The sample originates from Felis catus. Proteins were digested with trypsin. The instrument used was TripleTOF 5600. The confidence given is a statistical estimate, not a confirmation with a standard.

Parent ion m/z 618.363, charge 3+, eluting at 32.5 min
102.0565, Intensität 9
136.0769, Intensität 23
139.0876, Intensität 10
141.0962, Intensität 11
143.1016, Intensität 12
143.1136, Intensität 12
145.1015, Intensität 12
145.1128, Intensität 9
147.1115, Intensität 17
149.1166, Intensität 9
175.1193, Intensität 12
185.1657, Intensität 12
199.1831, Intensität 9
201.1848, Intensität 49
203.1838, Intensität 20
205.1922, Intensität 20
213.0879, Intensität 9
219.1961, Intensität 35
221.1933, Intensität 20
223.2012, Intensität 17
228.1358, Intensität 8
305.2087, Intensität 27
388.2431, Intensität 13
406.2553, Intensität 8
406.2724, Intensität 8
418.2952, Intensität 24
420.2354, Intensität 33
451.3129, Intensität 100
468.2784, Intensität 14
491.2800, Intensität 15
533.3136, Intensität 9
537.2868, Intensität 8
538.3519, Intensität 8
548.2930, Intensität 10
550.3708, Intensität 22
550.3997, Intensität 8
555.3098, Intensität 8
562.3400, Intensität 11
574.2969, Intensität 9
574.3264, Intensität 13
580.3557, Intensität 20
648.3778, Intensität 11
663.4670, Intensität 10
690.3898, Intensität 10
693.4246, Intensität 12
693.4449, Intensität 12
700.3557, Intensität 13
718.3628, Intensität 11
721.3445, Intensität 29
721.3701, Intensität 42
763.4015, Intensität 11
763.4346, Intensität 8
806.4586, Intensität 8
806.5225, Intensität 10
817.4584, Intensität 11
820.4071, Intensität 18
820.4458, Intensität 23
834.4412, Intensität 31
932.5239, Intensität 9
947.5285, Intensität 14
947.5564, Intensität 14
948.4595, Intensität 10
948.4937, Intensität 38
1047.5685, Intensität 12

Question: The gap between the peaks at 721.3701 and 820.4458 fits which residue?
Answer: With a residue mass of 99.0684, valine (V) matches the gap of 99.0757.

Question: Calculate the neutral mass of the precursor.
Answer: Subtract 1.00728 from the m/z and multiply the result by 3: 1852.067 Da.

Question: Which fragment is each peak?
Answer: 451.31 = y1 +K[+304.2054], 580.36 = y2 +E, 693.44 = y3 +I, 806.52 = y4 +I, 420.24 = b1 +[+304.2054]-D, 491.28 = b2 +A, 721.37 = b4 +TE, 820.45 = b5 +V, 948.49 = b6 +Q, 1047.57 = b7 +V, 562.34 = y2-H2O, 102.06 = imm(E)

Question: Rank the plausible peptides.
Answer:
- [+304.2054]-DATEVQVIIEK[+304.2054] (secure)

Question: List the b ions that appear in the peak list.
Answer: b1, b2, b4, b5, b6 and b7.